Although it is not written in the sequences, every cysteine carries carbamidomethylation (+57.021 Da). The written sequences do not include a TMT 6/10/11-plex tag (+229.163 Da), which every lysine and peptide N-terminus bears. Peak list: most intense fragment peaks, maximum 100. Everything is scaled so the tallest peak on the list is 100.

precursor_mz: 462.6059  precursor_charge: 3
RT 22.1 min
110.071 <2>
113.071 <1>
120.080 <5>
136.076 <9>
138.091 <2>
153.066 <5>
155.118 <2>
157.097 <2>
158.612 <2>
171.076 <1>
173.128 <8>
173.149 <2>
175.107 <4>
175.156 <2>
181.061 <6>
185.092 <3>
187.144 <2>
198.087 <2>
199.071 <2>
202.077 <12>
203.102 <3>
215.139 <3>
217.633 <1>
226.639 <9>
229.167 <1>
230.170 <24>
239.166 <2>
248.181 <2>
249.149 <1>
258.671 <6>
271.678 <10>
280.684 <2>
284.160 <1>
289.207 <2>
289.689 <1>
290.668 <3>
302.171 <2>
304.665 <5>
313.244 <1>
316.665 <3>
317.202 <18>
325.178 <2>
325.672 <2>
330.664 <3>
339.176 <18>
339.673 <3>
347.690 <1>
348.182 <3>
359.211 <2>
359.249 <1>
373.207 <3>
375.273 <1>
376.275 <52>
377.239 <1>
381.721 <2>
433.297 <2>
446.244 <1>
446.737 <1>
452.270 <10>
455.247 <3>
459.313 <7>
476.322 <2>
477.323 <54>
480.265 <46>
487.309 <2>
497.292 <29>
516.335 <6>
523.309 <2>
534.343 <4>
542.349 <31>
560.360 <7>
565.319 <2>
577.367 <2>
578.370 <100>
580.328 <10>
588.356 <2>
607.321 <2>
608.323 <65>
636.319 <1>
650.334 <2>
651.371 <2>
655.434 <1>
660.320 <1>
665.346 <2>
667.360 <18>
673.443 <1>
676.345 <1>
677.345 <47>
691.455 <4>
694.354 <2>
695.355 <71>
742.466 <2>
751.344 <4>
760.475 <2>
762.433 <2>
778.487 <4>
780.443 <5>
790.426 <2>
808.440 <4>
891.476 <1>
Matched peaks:
y1	376.275
y2	477.323
y2 2+	239.166
y3	578.370
y3 2+	289.689
y4	691.455
y5	778.487
b1	317.202
b2	480.265
b3	608.323
b4	695.355
b5	808.440
y1-NH3	359.249
y2-H2O	459.313
y3-H2O	560.360
y3-H2O 2+	280.684
y4-H2O	673.443
y5-H2O	760.475
b4-H2O	677.345
b5-H2O	790.426
b6-H2O	891.476
a1	289.207
a2	452.270
a3	580.328
a4	667.360
a5	780.443
TT-CO internal	175.107
TT-H2O internal	185.092
IT-CO internal	187.144
TT internal	203.102
IT internal	215.139
SIT-H2O internal	284.160
SIT internal	302.171
Y immonium	136.076
tag ion	230.170
Peptide candidates: {"SYQSITTK": "99%"}
Modified residues: only the fixed ones
Monoisotopic mass: 1384.7968 Da
Error: -0.7 ppm
Matched intensity: 70%
Backbone bonds with an ion: 7 of 7
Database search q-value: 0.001
From protein: T9SS type A sorting domain-containing protein (EU348_15290, A0A411DQ80)
Location: 374-381
Neutral mass: 1384.796 Da
Order not fixed by the main ion series: none

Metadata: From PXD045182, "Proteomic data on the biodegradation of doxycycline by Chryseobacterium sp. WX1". Sample from Chryseobacterium sp. P567. Sample details: strain: WX1; material: cells; time: 24 h; medium: doxycycline degradation medium. Digestion protease: trypsin. Acquisition: HCD on Orbitrap Exploris 480.